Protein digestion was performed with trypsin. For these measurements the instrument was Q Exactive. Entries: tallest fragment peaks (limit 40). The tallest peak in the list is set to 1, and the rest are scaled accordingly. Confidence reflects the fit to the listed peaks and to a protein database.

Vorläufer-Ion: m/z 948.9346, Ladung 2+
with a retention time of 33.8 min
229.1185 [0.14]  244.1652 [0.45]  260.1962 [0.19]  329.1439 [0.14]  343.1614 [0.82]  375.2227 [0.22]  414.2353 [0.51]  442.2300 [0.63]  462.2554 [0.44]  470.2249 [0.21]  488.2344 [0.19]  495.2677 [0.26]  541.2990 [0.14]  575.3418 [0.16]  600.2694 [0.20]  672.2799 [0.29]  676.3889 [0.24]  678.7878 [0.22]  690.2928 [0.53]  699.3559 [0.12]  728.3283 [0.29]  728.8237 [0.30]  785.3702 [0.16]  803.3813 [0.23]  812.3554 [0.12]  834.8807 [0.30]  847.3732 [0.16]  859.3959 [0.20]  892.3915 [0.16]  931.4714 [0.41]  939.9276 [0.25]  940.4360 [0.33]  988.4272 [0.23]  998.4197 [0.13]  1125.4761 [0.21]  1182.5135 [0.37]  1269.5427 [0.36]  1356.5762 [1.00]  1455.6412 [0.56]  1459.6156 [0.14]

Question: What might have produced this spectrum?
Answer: LDNVVSSGHEC[+57.0215]GFGPHGK (almost certain, 99%)

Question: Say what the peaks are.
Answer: 495.2677: y5+; 699.3559: y7+; 859.3959: y8+; 988.4272: y9+; 1182.5135: y11+; 1269.5427: y12+; 1356.5762: y13+; 678.7878: y13++; 1455.6412: y14+; 728.3283: y14++; 834.8807: y16++; 892.3915: y17++; 229.1185: b2+; 343.1614: b3+; 442.2300: b4+; 541.2990: b5+; 1459.6156: b14+; 847.3732: b16++; 414.2353: a4+; 939.9276: precursor-H2O++; 329.1439: internal DNV; 728.8237: y14++ isotope; 940.4360: precursor-H2O++ isotope

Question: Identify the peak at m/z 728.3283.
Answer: m/z 728.3283 is assigned as y14++, that is, the last 14 residues (VSSGHECGFGPHGK), charge 2+.

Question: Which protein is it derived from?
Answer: Methanethiol oxidase (F7D13_07160, A0ABX6ELE4, Methylocystis rosea), residues 340 to 357 (not unique: other genes encoding it, 1).

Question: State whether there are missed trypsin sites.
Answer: It has none.